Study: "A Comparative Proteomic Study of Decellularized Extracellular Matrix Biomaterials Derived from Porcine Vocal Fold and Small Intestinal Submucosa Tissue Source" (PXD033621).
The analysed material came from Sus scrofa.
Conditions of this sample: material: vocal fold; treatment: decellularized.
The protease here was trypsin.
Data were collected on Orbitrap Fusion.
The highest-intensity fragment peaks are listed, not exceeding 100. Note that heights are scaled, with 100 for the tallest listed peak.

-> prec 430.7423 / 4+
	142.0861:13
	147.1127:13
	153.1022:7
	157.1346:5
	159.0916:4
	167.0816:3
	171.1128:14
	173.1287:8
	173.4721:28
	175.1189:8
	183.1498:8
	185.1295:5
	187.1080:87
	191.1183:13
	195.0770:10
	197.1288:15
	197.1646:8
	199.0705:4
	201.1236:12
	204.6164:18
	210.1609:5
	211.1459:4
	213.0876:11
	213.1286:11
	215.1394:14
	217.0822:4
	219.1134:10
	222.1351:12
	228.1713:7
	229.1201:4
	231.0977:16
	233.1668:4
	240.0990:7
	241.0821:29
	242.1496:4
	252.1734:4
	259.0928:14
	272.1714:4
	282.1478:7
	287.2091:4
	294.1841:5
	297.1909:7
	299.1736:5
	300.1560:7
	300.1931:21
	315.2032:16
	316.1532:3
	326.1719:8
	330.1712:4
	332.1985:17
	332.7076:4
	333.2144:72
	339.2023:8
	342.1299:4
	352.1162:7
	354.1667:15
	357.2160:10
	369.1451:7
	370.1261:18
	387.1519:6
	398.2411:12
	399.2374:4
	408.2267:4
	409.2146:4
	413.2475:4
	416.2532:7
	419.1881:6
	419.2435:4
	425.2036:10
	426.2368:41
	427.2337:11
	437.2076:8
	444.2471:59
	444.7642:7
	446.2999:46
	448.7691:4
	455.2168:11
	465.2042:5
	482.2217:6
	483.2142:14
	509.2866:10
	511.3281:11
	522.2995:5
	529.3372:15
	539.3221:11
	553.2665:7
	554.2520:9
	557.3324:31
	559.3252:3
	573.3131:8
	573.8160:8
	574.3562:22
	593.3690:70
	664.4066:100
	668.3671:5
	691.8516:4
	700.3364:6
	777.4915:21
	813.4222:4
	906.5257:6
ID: KVESLQEEIAFLK(cm)K
Certainty: 0.75
Lower-ranked matches: something unlisted [0.25]
Assignments: 147.1127 -> y1 | 333.2144 -> y2 | 446.2999 -> y3 | 593.3690 -> y4 | 297.1909 -> y4^2+ | 664.4066 -> y5 | 332.7076 -> y5^2+ | 777.4915 -> y6 | 906.5257 -> y7 | 228.1713 -> b2 | 357.2160 -> b3 | 444.2471 -> b4 | 557.3324 -> b5 | 315.2032 -> y2-18 | 215.1394 -> y3-17^2+ | 444.7642 -> y7-18^2+ | 509.2866 -> y8-18^2+ | 573.3131 -> y9-18^2+ | 573.8160 -> y9-17^2+ | 210.1609 -> b2-18 | 211.1459 -> b2-17 | 339.2023 -> b3-18 | 539.3221 -> b5-18 | 668.3671 -> b6-17 | 416.2532 -> a4 | 529.3372 -> a5 | 426.2368 -> prec-18^4+ | 157.1346 -> int(IA-28) | 173.1287 -> int(SL-28) | 185.1295 -> int(IA) | 191.1183 -> int(AF-28) | 199.0705 -> int(ES-18) | 201.1236 -> int(SL) | 217.0822 -> int(ES) | 219.1134 -> int(AF) | 229.1201 -> int(VE) | 231.0977 -> int(EE-28) | 241.0821 -> int(EE-18) | 242.1496 -> int(LQ) | 259.0928 -> int(EE) | 300.1931 -> int(LK(cm)) | 316.1532 -> int(VES) | 332.1985 -> int(IAF) | 369.1451 -> int(QEE-18) | 387.1519 -> int(QEE)